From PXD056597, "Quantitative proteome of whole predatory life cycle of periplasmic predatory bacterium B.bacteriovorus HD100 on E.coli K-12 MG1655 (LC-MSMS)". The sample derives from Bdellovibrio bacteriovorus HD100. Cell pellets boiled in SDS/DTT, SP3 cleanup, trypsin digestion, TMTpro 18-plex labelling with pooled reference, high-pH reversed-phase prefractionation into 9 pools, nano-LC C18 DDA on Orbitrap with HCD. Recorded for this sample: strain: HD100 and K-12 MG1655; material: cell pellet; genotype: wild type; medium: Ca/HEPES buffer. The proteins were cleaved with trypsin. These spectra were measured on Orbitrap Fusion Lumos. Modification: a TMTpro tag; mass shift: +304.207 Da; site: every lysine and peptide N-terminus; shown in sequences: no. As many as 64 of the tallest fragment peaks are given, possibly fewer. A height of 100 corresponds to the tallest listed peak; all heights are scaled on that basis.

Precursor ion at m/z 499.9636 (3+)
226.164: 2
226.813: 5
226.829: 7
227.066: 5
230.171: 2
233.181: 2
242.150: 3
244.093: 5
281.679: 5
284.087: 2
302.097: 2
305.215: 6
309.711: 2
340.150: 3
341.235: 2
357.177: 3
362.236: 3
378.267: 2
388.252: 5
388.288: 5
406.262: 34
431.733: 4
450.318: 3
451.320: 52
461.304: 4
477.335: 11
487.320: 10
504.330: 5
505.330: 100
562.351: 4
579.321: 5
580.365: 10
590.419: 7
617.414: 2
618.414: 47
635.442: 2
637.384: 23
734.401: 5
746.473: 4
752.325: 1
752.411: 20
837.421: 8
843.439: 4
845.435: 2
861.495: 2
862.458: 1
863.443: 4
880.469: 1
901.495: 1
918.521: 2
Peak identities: 505.330 [b_2], 451.320 [y_1], 618.414 [b_3], 406.262 [b_1], 637.384 [y_3], 752.411 [y_4], 477.335 [a_2], 487.320 [b_2-H2O], 580.365 [y_2], 590.419 [a_3], 305.215 [tag ion], 244.093 [int(QD)], 281.679 [y_2-H2O++], 734.401 [y_4-H2O], 863.443 [y_5-NH3], 562.351 [y_2-H2O], 746.473 [b_4], 431.733 [y_5-H2O++], 242.150 [int(LQ)], 357.177 [int(LQD)], 861.495 [b_5], 378.267 [a_1], 284.087 [int(DGE-H2O)], 226.164 [y_1++], 918.521 [b_6], 302.097 [int(DGE)], 880.469 [y_5], 862.458 [y_5-H2O], 901.495 [b_6-NH3]
Ranked matches:
#1 TVLQDGEK, probability 99%
PTMs: only the fixed ones; Precursor error: -0.4 ppm; Explained intensity: 83%; Bonds covered: 7 of 7; Protein: Integration host factor subunit alpha (ihfA, Q6MMJ0); Protein positions: 34-41; Protein's organism: Bdellovibrio bacteriovorus; Measured neutral mass: 1496.869 Da